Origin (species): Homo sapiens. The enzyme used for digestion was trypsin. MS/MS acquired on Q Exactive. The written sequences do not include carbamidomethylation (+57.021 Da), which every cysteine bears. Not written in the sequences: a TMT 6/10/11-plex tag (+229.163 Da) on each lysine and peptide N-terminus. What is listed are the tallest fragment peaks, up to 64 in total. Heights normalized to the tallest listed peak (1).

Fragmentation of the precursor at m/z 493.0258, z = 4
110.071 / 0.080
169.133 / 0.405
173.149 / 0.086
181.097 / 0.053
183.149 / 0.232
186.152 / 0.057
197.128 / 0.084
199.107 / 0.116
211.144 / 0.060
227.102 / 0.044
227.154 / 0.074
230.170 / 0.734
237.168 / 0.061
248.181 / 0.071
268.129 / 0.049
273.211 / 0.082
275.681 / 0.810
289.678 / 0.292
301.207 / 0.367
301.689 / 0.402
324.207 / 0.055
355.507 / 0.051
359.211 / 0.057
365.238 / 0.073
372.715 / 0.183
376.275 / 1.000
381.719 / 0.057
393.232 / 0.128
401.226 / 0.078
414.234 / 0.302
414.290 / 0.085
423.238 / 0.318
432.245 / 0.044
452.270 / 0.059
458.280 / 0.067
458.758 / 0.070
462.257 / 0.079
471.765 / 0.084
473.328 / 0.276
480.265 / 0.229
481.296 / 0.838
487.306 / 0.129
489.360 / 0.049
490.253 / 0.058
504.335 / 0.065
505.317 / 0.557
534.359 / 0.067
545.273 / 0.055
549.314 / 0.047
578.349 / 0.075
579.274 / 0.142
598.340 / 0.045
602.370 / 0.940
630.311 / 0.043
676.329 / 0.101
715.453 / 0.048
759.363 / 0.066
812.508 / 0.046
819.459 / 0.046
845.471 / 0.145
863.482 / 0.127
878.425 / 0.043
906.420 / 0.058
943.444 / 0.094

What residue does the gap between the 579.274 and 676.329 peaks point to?
gap=97.055; residue=proline (P); residue mass=97.053

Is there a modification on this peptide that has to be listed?
Yes, it carries phosphorylation on T3.

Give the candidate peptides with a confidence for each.
  APT[+79.9663]PPSTPVPLPEK, 99%

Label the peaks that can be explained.
169.133 int(PV-CO), 181.097 int(TP-H2O), 183.149 int(PL-CO), 197.128 int(PV), 199.107 int(TP), 211.144 int(PL), 227.102 int(PE), 230.170 intact tag, 273.211 a1+, 301.207 b1+, 301.689 y3++, 376.275 y1+, 481.296 b3-H3PO4+, 487.306 y2-H2O+, 505.317 y2+, 578.349 b4-H3PO4+, 579.274 b3+, 602.370 y3+, 676.329 b4+, 715.453 y4+, 812.508 y5+, 863.482 b7-H3PO4+, 943.444 b7-H2O+

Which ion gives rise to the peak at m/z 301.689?
The m/z 301.689 peak is y3++, meaning the last 3 residues (PEK), charge 2+.

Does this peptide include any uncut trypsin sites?
There are none.

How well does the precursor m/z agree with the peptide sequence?
m/z (calc) = 493.0257; error = +0.1 ppm.